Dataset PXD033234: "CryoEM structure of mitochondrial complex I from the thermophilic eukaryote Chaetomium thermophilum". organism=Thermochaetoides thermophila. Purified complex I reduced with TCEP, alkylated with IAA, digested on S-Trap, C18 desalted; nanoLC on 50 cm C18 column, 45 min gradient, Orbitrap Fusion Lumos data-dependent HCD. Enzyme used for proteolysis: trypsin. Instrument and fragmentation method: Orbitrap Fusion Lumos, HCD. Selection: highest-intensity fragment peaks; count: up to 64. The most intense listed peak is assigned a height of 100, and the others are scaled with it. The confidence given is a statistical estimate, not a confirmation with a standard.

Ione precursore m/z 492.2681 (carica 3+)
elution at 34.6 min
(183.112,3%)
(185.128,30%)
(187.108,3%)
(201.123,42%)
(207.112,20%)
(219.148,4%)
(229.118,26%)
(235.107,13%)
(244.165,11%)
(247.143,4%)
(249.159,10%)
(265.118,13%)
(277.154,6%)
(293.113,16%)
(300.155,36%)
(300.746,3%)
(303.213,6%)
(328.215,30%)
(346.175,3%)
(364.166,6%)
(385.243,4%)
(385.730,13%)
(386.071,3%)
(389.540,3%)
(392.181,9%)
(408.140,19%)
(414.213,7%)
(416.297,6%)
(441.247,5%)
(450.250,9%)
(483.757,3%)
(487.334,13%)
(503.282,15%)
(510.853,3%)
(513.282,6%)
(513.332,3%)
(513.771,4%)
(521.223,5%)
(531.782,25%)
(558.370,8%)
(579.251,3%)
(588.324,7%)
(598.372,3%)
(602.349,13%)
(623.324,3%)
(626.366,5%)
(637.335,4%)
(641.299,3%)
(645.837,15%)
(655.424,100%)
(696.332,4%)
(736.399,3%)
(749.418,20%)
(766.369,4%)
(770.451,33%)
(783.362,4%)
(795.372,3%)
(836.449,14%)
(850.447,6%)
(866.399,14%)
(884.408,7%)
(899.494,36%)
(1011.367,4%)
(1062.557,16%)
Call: ALDLYEDPAAIKR, probability 99%
Elemental formula: C66H107N17O21
Theoretical neutral mass: 1473.7827 Da
Error: -0.2 ppm
Bonds covered: 10 of 12
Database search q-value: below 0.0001
Source protein: Clathrin heavy chain (CTHT_0072960, G0SHQ1)
Location: 630-642
Taxon: Chaetomium thermophilum
Stretches of unproven order: A1-L2, K12-R13
Assignments:
185.128	b2+
201.123	internal LD-CO
229.118	internal LD
249.159	internal LY-CO
265.118	internal YE-CO
277.154	internal LY
293.113	internal YE
300.155	b3+
303.213	y2+
328.215	y6++
385.730	y7++
392.181	internal DLY
408.140	internal YED
416.297	y3+
441.247	y8-H2O++
450.250	y8++
487.334	y4+
521.223	internal DLYE
531.782	y9++
558.370	y5+
588.324	y10++
645.837	y11++
655.424	y6+
770.451	y7+
899.494	y8+
1062.557	y9+